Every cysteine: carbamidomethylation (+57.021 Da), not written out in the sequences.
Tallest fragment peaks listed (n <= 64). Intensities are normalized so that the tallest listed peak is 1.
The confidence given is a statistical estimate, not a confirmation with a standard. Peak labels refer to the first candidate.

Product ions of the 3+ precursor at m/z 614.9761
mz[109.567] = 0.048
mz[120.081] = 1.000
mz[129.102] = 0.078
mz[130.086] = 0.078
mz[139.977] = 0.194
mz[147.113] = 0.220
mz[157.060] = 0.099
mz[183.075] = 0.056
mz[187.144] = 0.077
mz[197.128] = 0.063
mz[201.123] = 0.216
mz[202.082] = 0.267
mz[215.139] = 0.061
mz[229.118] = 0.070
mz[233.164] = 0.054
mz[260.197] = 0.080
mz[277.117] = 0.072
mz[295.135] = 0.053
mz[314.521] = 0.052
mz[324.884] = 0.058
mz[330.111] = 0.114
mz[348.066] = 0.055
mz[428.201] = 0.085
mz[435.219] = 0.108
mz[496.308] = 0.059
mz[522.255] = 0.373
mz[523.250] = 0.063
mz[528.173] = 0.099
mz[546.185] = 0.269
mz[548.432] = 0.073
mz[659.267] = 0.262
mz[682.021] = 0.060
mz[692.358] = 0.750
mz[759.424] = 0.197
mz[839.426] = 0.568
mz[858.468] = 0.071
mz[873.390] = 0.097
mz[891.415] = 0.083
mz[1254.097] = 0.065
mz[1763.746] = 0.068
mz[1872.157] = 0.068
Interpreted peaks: imm(F) = 120.081; y1-H2O+ = 129.102; y1-NH3+ = 130.086; y1+ = 147.113; b2-H2O+ = 183.075; int(IT-CO) = 187.144; int(IT-H2O) = 197.128; int(LS) = 201.123; int(SN) = 202.082; int(IT) = 215.139; int(DI) = 229.118; b3-H2O+ = 330.111; y4+ = 435.219; y5+ = 522.255; b5-H2O+ = 546.185; b6-H2O+ = 659.267; y7+ = 692.358; y8+ = 839.426; b8+ = 891.415
Peptide call: EAM[+15.9949]TDIITLFGLSSNSK (90%)
Elemental formula: C79H131N19O29S
Theoretical neutral mass: 1841.9081 Da
Mass error: -0.9 ppm
Share of listed intensity explained: 73%
Measured neutral mass: 1841.906 Da

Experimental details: Sample origin: Homo sapiens. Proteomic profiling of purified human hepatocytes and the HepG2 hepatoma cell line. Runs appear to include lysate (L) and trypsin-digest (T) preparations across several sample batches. Proteins analysed by LC-MS/MS on a Q Exactive. Experimental condition: method: Q Exactive, LC-MS/MS. The peptides result from digestion with trypsin. Note that fragmentation was by HCD.